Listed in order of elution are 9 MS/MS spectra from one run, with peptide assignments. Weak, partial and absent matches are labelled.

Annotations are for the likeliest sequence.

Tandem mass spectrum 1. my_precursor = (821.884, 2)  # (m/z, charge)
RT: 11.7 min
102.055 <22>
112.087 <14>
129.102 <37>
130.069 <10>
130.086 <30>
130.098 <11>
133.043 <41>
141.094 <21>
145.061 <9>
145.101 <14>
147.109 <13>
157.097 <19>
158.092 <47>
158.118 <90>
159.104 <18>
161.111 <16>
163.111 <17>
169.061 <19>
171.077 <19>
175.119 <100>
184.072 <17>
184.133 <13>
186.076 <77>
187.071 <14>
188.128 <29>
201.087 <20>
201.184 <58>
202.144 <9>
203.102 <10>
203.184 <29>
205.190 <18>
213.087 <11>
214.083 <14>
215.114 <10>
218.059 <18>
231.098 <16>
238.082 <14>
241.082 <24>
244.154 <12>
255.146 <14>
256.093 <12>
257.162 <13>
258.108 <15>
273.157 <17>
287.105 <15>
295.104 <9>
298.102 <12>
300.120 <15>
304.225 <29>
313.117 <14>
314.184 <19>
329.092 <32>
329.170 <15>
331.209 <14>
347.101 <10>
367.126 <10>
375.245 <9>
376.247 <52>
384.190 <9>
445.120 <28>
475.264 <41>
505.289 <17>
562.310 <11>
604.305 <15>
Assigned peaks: y1 (175.119) | y3 (331.209) | y5 (475.264) | y6 (604.305) | b1 (376.247) | b2 (505.289) | b3 (562.310) | y1-NH3 (158.092) | y2-NH3 (257.162) | y3-NH3 (314.184) | internal EGC(+57.02)-H2O (329.092) | internal EGC(+57.02) (347.101) | immonium E (102.055) | immonium R-NH3 (112.087) | immonium C(cam) (133.043)
Peptide matches:
  (+304.21)-AEGC(+57.02)STEEGSGVR (very high, 99%)
Molecular formula: C57[13C]7H107N20[15N]O27S
Explained intensity: 31%
Residues whose order the peaks leave open: C4-E7, G9-S10, G11-V12

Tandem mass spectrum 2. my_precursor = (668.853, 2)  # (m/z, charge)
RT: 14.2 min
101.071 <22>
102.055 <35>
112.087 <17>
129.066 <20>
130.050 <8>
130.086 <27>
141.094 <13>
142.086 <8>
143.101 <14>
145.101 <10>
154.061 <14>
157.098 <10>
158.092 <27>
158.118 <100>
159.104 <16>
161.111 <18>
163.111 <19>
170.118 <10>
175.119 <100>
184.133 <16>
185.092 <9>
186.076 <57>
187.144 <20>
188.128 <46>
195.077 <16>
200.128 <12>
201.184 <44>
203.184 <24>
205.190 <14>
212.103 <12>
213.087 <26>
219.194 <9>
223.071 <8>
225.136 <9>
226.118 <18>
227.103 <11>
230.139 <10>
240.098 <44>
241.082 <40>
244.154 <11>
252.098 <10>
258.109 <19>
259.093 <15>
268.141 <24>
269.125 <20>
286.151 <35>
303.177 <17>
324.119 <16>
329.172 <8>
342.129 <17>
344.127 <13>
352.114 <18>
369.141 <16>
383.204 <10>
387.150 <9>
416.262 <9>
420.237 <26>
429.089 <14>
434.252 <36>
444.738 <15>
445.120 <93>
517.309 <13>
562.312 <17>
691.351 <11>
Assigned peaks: y1 (175.119) | y2 (303.177) | y3 (416.262) | y4 (517.309) | b1 (434.252) | b2 (562.312) | b3 (691.351) | y1-NH3 (158.092) | y2-NH3 (286.151) | immonium Q (101.071) | immonium E (102.055) | immonium R-NH3 (112.087)
Peptide matches:
  (+304.21)-EQEETIQR (very high, 99%)
Molecular formula: C48[13C]7H93N16[15N]O21
Explained intensity: 24%
Residues whose order the peaks leave open: none

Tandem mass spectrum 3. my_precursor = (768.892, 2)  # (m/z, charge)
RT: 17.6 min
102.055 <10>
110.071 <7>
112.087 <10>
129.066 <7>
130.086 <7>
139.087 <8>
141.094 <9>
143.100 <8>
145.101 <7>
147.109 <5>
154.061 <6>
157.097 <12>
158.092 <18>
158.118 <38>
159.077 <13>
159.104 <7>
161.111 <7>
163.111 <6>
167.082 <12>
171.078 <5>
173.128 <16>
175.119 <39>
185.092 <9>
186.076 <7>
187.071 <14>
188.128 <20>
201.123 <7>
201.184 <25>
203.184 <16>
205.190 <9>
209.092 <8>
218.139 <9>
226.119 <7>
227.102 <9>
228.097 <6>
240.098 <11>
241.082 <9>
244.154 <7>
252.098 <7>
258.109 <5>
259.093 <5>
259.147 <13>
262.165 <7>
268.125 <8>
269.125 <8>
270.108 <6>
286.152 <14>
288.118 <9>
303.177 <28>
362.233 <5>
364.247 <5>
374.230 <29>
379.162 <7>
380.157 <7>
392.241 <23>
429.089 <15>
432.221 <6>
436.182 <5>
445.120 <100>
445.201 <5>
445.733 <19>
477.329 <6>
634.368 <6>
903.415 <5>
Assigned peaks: y1 (175.119) | y2 (303.177) | y3 (432.221) | y8 (903.415) | b1 (392.241) | b3 (634.368) | y1-NH3 (158.092) | y2-NH3 (286.152) | a1 (364.247) | a2 (477.329) | immonium E (102.055) | immonium R-NH3 (112.087)
Peptide matches:
  (+304.21)-SLEPSTGEEQR (very high, 99%)
Molecular formula: C56[13C]7H105N18[15N]O25
Explained intensity: 22%
Residues whose order the peaks leave open: L2-E3, P4-E8

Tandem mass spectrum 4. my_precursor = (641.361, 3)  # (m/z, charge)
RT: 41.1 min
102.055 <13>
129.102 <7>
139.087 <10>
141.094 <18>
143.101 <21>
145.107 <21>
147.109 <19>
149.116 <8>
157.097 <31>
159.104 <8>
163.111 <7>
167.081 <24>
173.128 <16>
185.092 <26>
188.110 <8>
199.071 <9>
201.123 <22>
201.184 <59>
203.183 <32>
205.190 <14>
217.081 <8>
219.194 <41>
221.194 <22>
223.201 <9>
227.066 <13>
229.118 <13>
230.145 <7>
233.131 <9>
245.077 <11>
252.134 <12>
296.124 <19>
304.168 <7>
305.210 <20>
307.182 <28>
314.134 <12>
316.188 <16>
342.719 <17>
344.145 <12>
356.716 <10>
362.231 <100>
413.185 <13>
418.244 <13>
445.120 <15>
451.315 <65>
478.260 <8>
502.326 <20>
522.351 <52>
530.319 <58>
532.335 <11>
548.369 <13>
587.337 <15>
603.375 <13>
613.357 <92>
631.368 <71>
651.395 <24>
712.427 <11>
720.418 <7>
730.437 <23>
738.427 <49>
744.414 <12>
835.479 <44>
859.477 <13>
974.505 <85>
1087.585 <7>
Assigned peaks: y1 (451.315) | y2 (522.351) | y3 (651.395) | y4 (738.427) | y5 (835.479) | y5^2 (418.244) | b1 (362.231) | b3 (530.319) | b4 (631.368) | b5 (730.437) | b6 (859.477) | b7 (974.505) | b8 (1087.585) | y4-H2O (720.418) | b4-H2O (613.357) | b5-H2O (712.427) | a3 (502.326) | a4 (603.375) | internal PS-CO (157.097) | internal PS-H2O (167.081) | internal TV-CO (173.128) | internal PS (185.092) | internal SE-H2O (199.071) | internal TV (201.123) | internal SE (217.081) | internal ED-H2O (227.066) | internal VE (229.118) | internal ED (245.077) | internal PSE-H2O (296.124) | internal PSE (314.134) | internal VED (344.145) | immonium E (102.055) | whole tag (305.210)
Peptide matches:
  (+304.21)-GPATVEDLPSEAK(+304.21) (very high, 99%)
Molecular formula: C70[13C]14H140N20[15N]2O28
Explained intensity: 67%
Residues whose order the peaks leave open: P2-A3

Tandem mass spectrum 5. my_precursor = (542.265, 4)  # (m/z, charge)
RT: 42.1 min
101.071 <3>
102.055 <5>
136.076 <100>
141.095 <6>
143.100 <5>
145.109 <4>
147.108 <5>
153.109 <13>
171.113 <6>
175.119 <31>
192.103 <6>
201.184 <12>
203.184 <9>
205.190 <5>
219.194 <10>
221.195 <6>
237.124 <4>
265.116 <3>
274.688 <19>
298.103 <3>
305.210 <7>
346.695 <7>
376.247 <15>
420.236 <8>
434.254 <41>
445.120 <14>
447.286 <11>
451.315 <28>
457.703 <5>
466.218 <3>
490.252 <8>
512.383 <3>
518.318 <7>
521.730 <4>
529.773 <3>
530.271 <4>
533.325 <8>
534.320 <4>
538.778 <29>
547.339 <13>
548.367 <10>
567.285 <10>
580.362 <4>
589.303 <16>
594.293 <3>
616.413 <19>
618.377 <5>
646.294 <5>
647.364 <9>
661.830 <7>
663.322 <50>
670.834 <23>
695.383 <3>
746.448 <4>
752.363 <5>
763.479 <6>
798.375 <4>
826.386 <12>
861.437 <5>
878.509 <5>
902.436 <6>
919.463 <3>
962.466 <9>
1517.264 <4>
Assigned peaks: y1 (175.119) | y5^2 (346.695) | y8^2 (490.252) | y9^2 (538.778) | y10^2 (589.303) | y11^2 (670.834) | y12^2 (752.363) | b1 (434.254) | b3 (663.322) | b4 (826.386) | y8-NH3 (962.466) | y9-H2O^2 (529.773) | y11-H2O^2 (661.830) | b3-NH3 (646.294) | internal YT-CO (237.124) | internal YT (265.116) | immonium E (102.055) | immonium Y (136.076) | whole tag (305.210) | y9-H2O^2+i (530.271)
Peptide matches:
  (+304.21)-ENDYYTPTGEFRVDR (very high, 99%)
Molecular formula: C88[13C]7H140N25[15N]O32
Explained intensity: 52%
Residues whose order the peaks leave open: N2-D3, T8-E10, F11-D14

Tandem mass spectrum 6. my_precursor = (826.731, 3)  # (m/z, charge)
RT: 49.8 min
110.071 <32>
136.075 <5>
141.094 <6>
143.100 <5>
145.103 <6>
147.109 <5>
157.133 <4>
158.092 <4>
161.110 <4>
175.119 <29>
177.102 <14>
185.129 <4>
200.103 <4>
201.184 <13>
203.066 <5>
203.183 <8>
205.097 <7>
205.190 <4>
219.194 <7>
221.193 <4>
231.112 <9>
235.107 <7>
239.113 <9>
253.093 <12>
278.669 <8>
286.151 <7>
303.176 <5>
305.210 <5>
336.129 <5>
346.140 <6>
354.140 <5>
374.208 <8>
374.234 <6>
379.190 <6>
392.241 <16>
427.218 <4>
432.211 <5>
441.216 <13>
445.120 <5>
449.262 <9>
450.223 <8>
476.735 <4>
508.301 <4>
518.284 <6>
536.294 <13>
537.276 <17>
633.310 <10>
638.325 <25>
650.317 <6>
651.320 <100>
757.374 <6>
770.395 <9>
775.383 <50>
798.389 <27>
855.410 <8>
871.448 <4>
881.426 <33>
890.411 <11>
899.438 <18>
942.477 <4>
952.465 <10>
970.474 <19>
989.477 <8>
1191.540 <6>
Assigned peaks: y1 (175.119) | y2 (303.176) | y3 (374.208) | y4 (537.276) | y5 (638.325) | y6 (775.383) | y7 (890.411) | y8 (989.477) | y10 (1191.540) | b1 (392.241) | b2 (449.262) | b3 (536.294) | b4 (651.320) | b5 (798.389) | b6 (899.438) | b7 (970.474) | y1-NH3 (158.092) | y2-NH3 (286.151) | y6-H2O (757.374) | y6-H2O^2 (379.190) | b3-H2O (518.284) | b4-H2O (633.310) | b6-H2O (881.426) | b7-H2O (952.465) | a3 (508.301) | a5 (770.395) | a6 (871.448) | a7 (942.477) | internal AL-CO (157.133) | internal GF-CO (177.102) | internal AL (185.129) | internal AQ (200.103) | internal SD (203.066) | internal GF (205.097) | internal FS (235.107) | internal HT (239.113) | internal DH (253.093) | internal DHT-H2O (336.129) | internal DHT (354.140) | immonium H (110.071) | immonium Y (136.075) | whole tag (305.210)
Peptide matches:
  (+304.21)-SGSDFTALGFSDVDHTYAQR (very high, 99%)
Molecular formula: C101[13C]7H160N29[15N]O37
Explained intensity: 80%
Residues whose order the peaks leave open: L8-F10, S11-D12

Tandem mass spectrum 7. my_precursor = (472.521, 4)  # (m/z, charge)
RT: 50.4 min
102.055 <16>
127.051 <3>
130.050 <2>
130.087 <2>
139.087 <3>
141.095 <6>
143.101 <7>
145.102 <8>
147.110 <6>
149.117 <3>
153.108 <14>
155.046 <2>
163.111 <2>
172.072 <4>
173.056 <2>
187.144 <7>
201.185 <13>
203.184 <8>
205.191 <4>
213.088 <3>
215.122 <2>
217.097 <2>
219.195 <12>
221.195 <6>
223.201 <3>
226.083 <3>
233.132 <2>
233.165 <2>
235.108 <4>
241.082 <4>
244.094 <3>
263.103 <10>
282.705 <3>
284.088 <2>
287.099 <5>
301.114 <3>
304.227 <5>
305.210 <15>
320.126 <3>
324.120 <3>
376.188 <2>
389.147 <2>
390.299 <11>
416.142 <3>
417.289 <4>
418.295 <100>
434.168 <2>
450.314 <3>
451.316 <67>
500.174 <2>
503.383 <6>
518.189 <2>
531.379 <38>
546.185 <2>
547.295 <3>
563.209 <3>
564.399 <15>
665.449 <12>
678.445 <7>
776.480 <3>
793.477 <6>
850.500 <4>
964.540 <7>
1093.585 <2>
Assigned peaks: y1 (451.316) | y2 (564.399) | y2^2 (282.705) | y3 (665.449) | b1 (418.295) | b2 (531.379) | b3 (678.445) | b4 (793.477) | b5 (850.500) | b6 (964.540) | b7 (1093.585) | y4-H2O (776.480) | a1 (390.299) | a2 (503.383) | internal GN (172.072) | internal DG (173.056) | internal NE-H2O (226.083) | internal FD-CO (235.108) | internal NE (244.094) | internal FD (263.103) | internal DGN (287.099) | internal GNE (301.114) | internal FDG (320.126) | internal IFD (376.188) | internal DGNE (416.142) | internal FDGN (434.168) | immonium E (102.055) | whole tag (305.210)
Peptide matches:
  (+304.21)-LIFDGNEETLK(+304.21) (very high, 99%)
Molecular formula: C71[13C]14H139N19[15N]2O26
Explained intensity: 69%
Residues whose order the peaks leave open: none

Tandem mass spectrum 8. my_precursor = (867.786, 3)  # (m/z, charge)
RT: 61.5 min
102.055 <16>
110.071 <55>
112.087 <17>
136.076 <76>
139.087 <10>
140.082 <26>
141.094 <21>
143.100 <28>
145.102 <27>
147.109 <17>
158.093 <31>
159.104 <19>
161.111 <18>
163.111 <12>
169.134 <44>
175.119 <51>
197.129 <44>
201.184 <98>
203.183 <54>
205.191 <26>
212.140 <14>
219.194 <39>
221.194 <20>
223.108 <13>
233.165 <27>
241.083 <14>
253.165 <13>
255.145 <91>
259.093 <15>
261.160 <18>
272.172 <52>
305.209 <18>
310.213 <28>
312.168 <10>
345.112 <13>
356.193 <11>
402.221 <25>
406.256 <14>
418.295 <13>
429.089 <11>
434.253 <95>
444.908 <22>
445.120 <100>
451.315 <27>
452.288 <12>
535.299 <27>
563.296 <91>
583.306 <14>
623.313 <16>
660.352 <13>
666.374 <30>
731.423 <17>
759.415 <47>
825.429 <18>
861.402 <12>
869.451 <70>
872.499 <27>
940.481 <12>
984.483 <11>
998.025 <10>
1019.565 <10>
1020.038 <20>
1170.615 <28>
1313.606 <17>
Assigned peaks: y1 (175.119) | y2 (272.172) | y5 (623.313) | y5^2 (312.168) | y7 (869.451) | y8 (984.483) | y11 (1313.606) | y17^2 (1020.038) | b1 (434.253) | b2 (563.296) | b3 (660.352) | b4 (759.415) | b5 (872.499) | b6 (1019.565) | b13^2 (940.481) | y1-NH3 (158.093) | y2-NH3 (255.145) | y3-NH3 (356.193) | a1 (406.256) | a2 (535.299) | a4 (731.423) | internal PV-CO (169.134) | internal PV (197.129) | internal LF-CO (233.165) | internal EE-H2O (241.083) | internal EE (259.093) | internal LF (261.160) | internal PVL (310.213) | immonium E (102.055) | immonium R-NH3 (112.087) | immonium Y (136.076) | whole tag (305.209)
Peptide matches:
  (+304.21)-EEPVLFLRAEEDFVSYTPR (very high, 99%)
Molecular formula: C112[13C]7H181N28[15N]O36
Explained intensity: 55%
Residues whose order the peaks leave open: L7-R8, A9-E11, S15-T17

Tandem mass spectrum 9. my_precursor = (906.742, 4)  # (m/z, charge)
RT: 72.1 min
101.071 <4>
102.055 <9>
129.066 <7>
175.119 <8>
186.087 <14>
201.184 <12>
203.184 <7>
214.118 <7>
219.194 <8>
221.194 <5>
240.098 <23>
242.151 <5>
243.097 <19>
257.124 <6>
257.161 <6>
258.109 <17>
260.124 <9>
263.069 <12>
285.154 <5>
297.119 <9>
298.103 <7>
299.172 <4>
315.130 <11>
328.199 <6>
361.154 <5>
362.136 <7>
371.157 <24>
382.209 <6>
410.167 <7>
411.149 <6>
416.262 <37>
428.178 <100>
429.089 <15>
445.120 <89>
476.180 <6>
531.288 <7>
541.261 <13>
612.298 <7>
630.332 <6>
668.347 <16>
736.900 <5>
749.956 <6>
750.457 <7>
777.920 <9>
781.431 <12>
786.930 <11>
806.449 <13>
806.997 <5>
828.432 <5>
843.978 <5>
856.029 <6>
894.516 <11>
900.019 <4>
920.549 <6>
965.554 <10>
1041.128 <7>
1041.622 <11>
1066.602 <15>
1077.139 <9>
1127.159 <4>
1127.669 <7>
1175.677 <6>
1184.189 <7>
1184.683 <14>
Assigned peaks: y1 (175.119) | y4 (416.262) | b2 (243.097) | y7-NH3^2 (382.209) | b4-H2O (411.149) | immonium Q (101.071) | immonium E (102.055)
Peptide matches:
  (+42.01)-AEEGIAAGGVM(+15.99)DVNTALQEVLK(+304.21)TALIHNGLAR (low, 60%)

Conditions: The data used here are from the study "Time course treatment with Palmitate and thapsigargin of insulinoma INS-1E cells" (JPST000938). Species of origin: Rattus rattus. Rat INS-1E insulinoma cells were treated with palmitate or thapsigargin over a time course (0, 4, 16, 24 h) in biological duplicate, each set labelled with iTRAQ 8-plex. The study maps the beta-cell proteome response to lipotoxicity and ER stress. Sample conditions: material: INS-1E insulinoma cells; strain: INS-1E. Digested with trypsin. Fragmentation: HCD; instrument: LTQ Orbitrap Velos.